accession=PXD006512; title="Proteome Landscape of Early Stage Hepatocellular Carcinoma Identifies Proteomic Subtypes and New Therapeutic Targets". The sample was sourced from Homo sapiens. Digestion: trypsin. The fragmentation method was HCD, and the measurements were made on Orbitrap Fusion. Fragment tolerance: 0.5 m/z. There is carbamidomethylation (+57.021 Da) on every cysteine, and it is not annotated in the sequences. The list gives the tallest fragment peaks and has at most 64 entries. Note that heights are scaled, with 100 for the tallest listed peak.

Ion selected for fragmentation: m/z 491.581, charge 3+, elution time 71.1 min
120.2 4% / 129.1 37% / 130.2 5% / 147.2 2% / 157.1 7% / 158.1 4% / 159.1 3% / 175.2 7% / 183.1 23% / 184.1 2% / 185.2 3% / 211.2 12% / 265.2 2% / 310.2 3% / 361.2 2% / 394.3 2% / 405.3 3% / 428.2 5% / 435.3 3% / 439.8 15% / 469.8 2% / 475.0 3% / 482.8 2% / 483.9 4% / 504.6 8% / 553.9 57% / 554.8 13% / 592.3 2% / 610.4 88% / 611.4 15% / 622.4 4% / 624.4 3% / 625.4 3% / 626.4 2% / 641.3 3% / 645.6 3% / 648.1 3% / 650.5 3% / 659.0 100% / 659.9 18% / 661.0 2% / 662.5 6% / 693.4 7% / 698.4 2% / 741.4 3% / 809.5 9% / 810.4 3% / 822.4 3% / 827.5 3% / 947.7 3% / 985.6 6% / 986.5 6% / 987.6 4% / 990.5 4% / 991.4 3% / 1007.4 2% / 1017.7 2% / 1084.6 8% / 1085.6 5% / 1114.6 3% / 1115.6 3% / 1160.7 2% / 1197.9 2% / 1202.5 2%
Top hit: GVPLVYEAFNWR + a sodium ion in place of a proton (+21.982 Da) (site open) (confidence 90%)
Neutral mass: 1471.721 Da
Annotation:
120.2 4% (imm F) / 129.1 37% (a2) / 130.2 5% (?) / 147.2 2% (?) / 157.1 7% (?) / 158.1 4% (?) / 159.1 3% (?) / 175.2 7% (y1) / 183.1 23% (?) / 184.1 2% (?) / 185.2 3% (?) / 211.2 12% (?) / 265.2 2% (?) / 310.2 3% (?) / 361.2 2% (y2) / 394.3 2% (?) / 405.3 3% (?) / 428.2 5% (?) / 435.3 3% (?) / 439.8 15% (?) / 469.8 2% (?) / 475.0 3% (?) / 482.8 2% (?) / 483.9 4% (?) / 504.6 8% (?) / 553.9 57% (y8(2+)) / 554.8 13% (?) / 592.3 2% (?) / 610.4 88% (y9(2+)) / 611.4 15% (?) / 622.4 4% (y4) / 624.4 3% (?) / 625.4 3% (?) / 626.4 2% (?) / 641.3 3% (?) / 645.6 3% (?) / 648.1 3% (?) / 650.5 3% (?) / 659.0 100% (y10(2+)) / 659.9 18% (?) / 661.0 2% (?) / 662.5 6% (?) / 693.4 7% (y5) / 698.4 2% (?) / 741.4 3% (?) / 809.5 9% (?) / 810.4 3% (?) / 822.4 3% (?) / 827.5 3% (?) / 947.7 3% (?) / 985.6 6% (?) / 986.5 6% (?) / 987.6 4% (?) / 990.5 4% (?) / 991.4 3% (?) / 1007.4 2% (y7) / 1017.7 2% (?) / 1084.6 8% (a10) / 1085.6 5% (?) / 1114.6 3% (?) / 1115.6 3% (?) / 1160.7 2% (?) / 1197.9 2% (?) / 1202.5 2% (?)